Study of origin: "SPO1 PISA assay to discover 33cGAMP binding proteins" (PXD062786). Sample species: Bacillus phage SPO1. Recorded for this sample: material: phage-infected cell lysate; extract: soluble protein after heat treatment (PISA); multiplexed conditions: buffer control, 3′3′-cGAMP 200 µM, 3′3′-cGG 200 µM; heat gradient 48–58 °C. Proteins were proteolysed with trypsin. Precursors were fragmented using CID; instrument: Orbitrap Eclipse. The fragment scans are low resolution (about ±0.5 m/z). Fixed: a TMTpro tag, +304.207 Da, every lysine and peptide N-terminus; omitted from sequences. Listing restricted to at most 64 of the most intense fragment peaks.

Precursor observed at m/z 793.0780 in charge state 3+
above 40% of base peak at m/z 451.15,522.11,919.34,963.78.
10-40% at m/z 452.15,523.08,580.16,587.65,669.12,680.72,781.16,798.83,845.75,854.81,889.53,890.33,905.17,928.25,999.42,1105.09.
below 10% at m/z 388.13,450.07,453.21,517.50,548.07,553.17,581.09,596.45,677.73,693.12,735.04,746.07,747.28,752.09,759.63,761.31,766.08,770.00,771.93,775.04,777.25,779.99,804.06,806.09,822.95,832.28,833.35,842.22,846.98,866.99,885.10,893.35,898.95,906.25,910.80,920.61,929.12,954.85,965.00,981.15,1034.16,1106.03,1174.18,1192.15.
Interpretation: TEAEAVEASWNDTFAK
How sure: 0.99
Elemental formula: C93[13C]14H163N21[15N]4O35 | Share of listed intensity explained: 69% | Bond coverage: 11 of 15 | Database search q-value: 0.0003 | Measured neutral mass: 2376.212 Da
Fragment ions: y1+ = 451.15 | y1+ M+1 = 452.15 | y2+ = 522.11 | y2+ M+1 = 523.08 | b8++ = 553.17 | b9-H2O++ = 587.65 | y3+ = 669.12 | b10-H2O++ = 680.72 | b4+ = 735.04 | b12++ = 804.06 | b5+ = 806.09 | b13-H2O++ = 845.75 | b13++ = 854.81 | y5+ = 885.10 | b6+ = 905.17 | b6+ M+1 = 906.25 | b14-H2O++ = 919.34 | b14++ = 928.25 | b15-H2O++ = 954.85 | b15++ = 963.78 | y6+ = 999.42 | b7+ = 1034.16 | b8+ = 1105.09 | b8+ M+1 = 1106.03